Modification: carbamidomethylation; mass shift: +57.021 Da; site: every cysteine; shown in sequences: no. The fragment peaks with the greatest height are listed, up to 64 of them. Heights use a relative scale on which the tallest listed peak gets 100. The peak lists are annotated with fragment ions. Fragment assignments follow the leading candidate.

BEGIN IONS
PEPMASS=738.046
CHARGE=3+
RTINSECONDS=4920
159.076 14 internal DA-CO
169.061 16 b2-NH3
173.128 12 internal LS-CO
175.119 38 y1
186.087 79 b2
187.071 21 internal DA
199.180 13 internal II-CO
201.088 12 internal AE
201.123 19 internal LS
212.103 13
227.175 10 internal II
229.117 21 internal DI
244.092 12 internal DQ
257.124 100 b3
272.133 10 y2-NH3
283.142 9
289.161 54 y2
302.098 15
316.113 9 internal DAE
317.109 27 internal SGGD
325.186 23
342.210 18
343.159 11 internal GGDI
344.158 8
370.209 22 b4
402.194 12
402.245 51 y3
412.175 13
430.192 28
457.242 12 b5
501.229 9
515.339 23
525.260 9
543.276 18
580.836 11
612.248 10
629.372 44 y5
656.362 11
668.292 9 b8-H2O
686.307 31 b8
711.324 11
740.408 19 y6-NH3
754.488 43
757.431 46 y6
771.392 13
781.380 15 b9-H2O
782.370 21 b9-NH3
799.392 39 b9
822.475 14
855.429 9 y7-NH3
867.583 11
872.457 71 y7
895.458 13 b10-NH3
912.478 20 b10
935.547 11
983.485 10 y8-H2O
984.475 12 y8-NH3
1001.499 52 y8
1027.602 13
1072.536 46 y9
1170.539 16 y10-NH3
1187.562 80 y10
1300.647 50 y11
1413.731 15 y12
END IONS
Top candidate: ANALSGGDIILDAEDQNLLNR
Chance of being right: 0.99
Modified residues: none
Chemical formula: C92H154N28O35
Monoisotopic mass: 2211.1131 Da
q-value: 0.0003
Taxon: Ectocarpus siliculosus
Observed mass: 2211.116 Da
Residues the ladder does not order: A1-N2, G6-D8, N17-L18

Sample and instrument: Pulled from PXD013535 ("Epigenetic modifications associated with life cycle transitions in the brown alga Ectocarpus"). Sample source (organism): Ectocarpus siliculosus. The proteins underwent trypsin digestion. Precursors were fragmented using HCD; instrument: Q Exactive HF-X.